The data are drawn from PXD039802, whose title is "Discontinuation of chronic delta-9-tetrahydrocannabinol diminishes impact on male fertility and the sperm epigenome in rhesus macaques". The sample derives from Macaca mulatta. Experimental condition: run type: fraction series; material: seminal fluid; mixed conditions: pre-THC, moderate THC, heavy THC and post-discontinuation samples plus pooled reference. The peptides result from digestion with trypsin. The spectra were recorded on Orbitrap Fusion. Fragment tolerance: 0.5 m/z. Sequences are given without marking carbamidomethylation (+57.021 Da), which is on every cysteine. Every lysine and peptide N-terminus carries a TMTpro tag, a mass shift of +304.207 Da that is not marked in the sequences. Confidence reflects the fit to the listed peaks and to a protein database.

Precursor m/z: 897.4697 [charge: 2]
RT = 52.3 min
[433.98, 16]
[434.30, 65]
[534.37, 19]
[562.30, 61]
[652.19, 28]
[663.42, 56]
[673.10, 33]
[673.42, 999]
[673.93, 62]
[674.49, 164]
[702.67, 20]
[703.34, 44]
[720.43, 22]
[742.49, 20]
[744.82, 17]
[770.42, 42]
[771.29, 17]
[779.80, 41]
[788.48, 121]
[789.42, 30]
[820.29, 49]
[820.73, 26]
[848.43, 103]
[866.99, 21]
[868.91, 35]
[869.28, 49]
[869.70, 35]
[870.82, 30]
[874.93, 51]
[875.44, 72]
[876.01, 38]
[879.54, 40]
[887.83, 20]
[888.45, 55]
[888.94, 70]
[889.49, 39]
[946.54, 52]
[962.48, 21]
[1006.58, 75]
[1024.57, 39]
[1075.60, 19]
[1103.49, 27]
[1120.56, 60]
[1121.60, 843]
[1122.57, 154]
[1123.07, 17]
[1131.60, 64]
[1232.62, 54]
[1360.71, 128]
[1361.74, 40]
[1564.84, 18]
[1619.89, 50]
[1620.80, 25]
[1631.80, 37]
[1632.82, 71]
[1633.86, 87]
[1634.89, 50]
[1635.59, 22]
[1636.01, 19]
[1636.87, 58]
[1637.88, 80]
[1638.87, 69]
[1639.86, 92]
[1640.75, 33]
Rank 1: EGATGQGTN[Deamidated]GSQLLR (strong, 85%); or EGATGQGTNGSQ[Deamidated]LLR (very weak, 10%)
These differ only in where the modification sits.
Modified residues: deamidation on N9
Molecular formula: C67[13C]7H125N21[15N]2O28
Precursor error: +0.5 ppm
Share of listed intensity explained: 62%
Bond coverage: 8 of 14
Taxon: Macaca mulatta
Residues whose order the peaks leave open: G2-A3, G7-T8, G10-L14
Fragment annotation, assuming the first: b1 (434.30) | a3 (534.37) | b3 (562.30) | b4 (663.42) | y6 (673.42) | b5 (720.43) | y7-H2O (770.42) | y7-H2O M+1 (771.29) | y7 (788.48) | y7 M+1 (789.42) | b6 (848.43) | y9 (946.54) | b8 (1006.58) | b9-H2O (1103.49) | b9 (1121.60) | b9 M+1 (1122.57) | y11 (1131.60) | y12 (1232.62) | y14 (1360.71) | y14 M+1 (1361.74) | b14 (1619.89) | b14 M+1 (1620.80)